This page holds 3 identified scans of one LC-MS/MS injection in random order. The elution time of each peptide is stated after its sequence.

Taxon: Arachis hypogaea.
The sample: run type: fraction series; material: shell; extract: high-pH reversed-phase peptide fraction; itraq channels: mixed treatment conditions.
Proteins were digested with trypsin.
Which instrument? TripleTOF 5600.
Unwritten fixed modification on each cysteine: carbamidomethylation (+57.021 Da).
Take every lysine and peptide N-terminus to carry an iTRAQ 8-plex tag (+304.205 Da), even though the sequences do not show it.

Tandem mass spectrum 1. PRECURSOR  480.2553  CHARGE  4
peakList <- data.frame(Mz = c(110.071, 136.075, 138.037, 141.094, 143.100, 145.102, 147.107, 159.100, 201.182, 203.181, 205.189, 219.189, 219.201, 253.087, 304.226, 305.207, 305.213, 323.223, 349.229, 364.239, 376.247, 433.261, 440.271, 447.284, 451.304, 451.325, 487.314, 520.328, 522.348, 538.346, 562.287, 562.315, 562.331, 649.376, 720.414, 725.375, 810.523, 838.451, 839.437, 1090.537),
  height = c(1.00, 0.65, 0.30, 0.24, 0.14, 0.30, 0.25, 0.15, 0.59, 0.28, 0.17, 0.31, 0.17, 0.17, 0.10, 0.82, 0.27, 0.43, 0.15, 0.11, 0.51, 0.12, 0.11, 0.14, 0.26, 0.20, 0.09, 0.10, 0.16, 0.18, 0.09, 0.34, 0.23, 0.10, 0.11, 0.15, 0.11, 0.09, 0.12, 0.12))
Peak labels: [(451.325, "y1"), (538.346, "y2"), (376.247, "b1"), (447.284, "b2"), (562.315, "b3"), (725.375, "b4"), (838.451, "b5"), (520.328, "y2-18"), (649.376, "y3-17"), (110.071, "imm(H)"), (136.075, "imm(Y)"), (305.213, "whole tag")]
Candidate: AADYLHNYQSK (very likely, 90%)
Elution time: 13.4 minutes

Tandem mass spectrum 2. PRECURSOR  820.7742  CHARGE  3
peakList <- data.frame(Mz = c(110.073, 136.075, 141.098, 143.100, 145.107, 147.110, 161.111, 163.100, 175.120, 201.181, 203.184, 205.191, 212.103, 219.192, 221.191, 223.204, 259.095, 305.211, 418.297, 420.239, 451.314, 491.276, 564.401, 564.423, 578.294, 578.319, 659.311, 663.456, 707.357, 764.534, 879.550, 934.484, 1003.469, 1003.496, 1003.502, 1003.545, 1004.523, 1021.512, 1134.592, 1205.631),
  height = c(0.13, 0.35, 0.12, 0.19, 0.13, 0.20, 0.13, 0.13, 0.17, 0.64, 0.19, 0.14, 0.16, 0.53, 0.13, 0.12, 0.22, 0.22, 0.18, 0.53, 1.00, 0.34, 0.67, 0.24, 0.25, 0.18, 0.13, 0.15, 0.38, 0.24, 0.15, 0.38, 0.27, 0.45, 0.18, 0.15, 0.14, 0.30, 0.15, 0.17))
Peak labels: [(451.314, "y1"), (564.401, "y2"), (879.550, "y5"), (420.239, "b1"), (491.276, "b2"), (578.319, "b3"), (707.357, "b4"), (934.484, "b6"), (1021.512, "b7"), (1134.592, "b8"), (1205.631, "b9"), (1003.502, "b7-18"), (305.211, "whole tag")]
Candidate: DASENLSLAGDGFDTVIK (near certain, 99%)
Elution time: 32.0 minutes

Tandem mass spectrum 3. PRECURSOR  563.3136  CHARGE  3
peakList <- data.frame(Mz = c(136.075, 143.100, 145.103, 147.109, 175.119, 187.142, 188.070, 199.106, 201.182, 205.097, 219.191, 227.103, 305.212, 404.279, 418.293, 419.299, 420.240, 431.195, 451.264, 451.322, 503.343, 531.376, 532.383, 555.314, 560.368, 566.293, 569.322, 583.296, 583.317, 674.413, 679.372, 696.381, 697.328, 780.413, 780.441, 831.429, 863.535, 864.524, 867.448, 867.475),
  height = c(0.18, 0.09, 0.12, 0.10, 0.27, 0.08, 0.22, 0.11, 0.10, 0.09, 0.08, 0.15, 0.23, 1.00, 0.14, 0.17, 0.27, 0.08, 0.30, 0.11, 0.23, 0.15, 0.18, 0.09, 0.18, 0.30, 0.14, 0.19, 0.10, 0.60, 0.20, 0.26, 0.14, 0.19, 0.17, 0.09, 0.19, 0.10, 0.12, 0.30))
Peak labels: [(175.119, "y1"), (451.264, "y3"), (566.293, "y4"), (679.372, "y5"), (780.413, "y6"), (867.448, "y7"), (404.279, "b1"), (503.343, "b2"), (560.368, "b3"), (674.413, "b4"), (532.383, "a3"), (136.075, "imm(Y)"), (305.212, "whole tag")]
Candidate: VVGNFSTLDYLR (near certain, 99%)
Elution time: 37.1 minutes